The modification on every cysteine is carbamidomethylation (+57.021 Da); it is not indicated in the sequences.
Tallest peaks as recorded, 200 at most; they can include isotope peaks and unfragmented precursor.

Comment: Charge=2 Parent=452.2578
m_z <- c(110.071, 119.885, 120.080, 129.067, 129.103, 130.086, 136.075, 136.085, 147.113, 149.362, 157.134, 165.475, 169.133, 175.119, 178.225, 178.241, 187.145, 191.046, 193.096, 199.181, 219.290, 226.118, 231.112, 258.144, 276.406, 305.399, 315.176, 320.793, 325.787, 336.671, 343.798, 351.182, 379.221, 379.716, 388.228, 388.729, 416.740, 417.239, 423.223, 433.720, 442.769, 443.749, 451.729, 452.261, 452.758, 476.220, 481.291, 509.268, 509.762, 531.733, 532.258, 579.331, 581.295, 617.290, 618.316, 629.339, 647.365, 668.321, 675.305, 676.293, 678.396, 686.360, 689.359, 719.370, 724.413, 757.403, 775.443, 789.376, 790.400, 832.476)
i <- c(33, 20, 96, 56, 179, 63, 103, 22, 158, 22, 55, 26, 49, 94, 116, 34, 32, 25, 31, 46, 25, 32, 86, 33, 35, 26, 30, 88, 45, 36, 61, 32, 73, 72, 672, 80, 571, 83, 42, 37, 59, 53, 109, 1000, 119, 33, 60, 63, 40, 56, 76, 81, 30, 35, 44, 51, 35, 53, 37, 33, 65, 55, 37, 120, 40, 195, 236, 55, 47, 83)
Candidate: AGPVRFEK, probability 0.99
PTMs: none | Precursor error: +4.0 ppm | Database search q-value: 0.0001 | Observed mass: 902.501 Da | Stretches of unproven order: F6-E7
Matched peaks: 120.080 immonium F, 129.067 b2, 129.103 y1-18, 130.086 y1-17, 147.113 y1, 226.118 b3, 258.144 y2-18, 379.221 y6-18^2, 379.716 y6-17^2, 388.228 y6^2, 388.729 y6^2 M+1, 416.740 y7^2, 417.239 y7^2 M+1, 423.223 y3, 443.749 p-17^2, 452.261 p^2, 481.291 b5, 579.331 y4, 629.339 internal-PVRFE, 678.396 y5, 757.403 b7, 775.443 y6, 832.476 y7

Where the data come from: Protease for the digest: trypsin. Spectra were acquired by HCD fragmentation; the instrument was Orbitrap Fusion Lumos.